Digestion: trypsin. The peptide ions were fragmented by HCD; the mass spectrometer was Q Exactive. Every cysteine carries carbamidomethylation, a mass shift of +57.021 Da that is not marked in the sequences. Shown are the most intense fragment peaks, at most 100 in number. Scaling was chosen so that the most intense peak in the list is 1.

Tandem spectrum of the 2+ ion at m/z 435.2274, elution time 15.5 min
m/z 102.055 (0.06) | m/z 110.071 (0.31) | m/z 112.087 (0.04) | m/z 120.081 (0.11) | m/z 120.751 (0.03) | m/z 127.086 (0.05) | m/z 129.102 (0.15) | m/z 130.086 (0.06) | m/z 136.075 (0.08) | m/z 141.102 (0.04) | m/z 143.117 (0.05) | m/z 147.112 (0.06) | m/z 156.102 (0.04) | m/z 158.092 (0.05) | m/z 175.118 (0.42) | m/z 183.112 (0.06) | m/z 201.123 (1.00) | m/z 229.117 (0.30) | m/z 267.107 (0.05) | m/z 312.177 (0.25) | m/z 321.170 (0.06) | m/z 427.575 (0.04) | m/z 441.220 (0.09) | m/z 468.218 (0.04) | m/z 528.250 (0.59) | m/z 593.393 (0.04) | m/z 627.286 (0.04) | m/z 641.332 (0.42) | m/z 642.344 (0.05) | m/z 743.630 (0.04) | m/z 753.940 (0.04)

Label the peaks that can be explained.
175.118 y1 +R | 312.177 y2 +H | 441.220 y3 +E | 528.250 y4 +S | 641.332 y5 +I | 321.170 y5^2+ | 229.117 b2 +DL | 158.092 y1-NH3 | 201.123 a2 | 267.107 internal-EH | 102.055 imm E | 110.071 imm H | 112.087 imm R-NH3

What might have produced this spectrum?
DLISEHR
Posterior probability: 99%

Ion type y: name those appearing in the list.
y1, y2, y3, y4 and y5.